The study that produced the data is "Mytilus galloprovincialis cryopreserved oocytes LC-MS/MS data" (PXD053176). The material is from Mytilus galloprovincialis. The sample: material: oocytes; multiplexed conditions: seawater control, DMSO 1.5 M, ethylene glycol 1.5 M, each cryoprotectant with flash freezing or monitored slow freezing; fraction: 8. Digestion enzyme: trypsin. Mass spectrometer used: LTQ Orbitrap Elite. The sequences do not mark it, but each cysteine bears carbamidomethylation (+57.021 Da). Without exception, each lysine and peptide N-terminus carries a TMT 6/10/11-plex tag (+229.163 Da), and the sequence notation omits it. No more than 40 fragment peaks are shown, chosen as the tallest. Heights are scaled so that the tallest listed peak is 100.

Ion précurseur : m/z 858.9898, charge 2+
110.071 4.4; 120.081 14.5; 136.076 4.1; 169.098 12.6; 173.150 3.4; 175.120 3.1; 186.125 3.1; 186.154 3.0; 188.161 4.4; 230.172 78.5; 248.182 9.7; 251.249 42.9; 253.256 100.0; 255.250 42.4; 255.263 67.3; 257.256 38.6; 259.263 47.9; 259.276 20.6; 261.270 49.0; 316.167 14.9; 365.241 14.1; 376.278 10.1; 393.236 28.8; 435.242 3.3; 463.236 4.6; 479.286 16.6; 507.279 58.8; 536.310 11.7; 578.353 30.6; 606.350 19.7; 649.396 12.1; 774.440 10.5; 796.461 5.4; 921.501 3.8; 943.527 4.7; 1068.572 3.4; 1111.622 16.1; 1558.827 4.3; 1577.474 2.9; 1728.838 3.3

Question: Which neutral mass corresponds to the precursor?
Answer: That works out to 1715.965 Da: (m/z − 1.00728) × 2.

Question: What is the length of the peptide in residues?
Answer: Residues: 10.

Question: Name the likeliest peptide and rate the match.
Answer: YNVPAFFLCK 0.99

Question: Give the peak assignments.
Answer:
m/z 230.17: intact tag
m/z 507.28: b2+
m/z 578.35: a3+
m/z 393.24: b1+
m/z 606.35: b3+
m/z 479.29: a2+
m/z 1111.62: y7+
m/z 316.17: PAF internal
m/z 120.08: imm. F
m/z 365.24: a1+
m/z 649.40: y3+
m/z 536.31: y2+
m/z 774.44: b5+
m/z 376.28: y1+
m/z 796.46: y4+
m/z 943.53: y5+
m/z 463.24: PAFF internal
m/z 136.08: imm. Y
m/z 921.50: b6+
m/z 1068.57: b7+

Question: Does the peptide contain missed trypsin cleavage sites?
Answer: Missed cleavages: none.

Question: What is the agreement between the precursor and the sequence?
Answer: Theoretical m/z = 858.9810, thus error = +10.2 ppm.

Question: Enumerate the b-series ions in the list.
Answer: b1, b2, b3, b5, b6 and b7.